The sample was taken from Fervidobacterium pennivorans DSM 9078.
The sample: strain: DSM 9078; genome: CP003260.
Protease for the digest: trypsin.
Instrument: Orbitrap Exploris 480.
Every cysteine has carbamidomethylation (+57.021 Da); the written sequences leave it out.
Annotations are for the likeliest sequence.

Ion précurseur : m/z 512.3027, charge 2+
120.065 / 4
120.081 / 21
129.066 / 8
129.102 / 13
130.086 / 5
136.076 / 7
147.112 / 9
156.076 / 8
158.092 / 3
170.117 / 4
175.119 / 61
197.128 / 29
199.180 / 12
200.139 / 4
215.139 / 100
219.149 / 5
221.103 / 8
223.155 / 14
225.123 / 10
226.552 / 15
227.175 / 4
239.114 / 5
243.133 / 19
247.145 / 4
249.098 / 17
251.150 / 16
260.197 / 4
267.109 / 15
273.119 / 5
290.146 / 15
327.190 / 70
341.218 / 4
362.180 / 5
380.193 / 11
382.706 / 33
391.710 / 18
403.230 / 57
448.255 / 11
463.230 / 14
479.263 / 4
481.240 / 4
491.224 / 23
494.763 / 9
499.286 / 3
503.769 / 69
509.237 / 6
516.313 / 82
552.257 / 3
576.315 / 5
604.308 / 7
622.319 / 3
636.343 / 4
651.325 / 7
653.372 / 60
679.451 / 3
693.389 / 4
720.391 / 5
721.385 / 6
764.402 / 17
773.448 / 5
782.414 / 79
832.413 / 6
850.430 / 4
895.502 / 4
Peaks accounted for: {"147.11": "y1 +K", "260.20": "y2 +L", "773.45": "y6", "251.15": "b2 +HL", "552.26": "b4 +WD", "651.33": "b5 +V", "764.40": "b6 +I", "382.71": "b6(2+)", "129.10": "y1-H2O", "130.09": "y1-NH3", "223.16": "a2"}
Possible sequences: {"HLWDVILK": "90%"}
Modifications: none | Chemical formula: C50H78N12O11 | Calculated monoisotopic mass: 1022.5913 Da | Precursor error: -0.4 ppm | Matched intensity: 11% | Bonds covered: 5 of 7 | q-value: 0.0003 | Source protein: ABC-type multidrug transport system, ATPase component (Ferpe_0958, H9UC25) | Residues: 170-177 | Neutral mass: 1022.591 Da